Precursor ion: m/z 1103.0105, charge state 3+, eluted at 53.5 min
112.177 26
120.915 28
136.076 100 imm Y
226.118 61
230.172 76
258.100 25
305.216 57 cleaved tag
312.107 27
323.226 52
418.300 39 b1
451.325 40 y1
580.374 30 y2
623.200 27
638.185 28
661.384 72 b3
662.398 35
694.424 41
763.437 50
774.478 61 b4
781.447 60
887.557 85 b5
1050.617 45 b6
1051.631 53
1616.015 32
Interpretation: [+304.2071]-LNEILYPPLK[+304.2071]QEQVQVLIEK[+304.2071]
Confidence: high, 90%
Mass error: +9.4 ppm; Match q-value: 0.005; Neutral mass: 3306.010 Da

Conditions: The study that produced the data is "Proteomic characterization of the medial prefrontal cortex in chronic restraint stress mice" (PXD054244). Sample: Mus musculus. Digestion protease: trypsin. Measured on Orbitrap Fusion Lumos.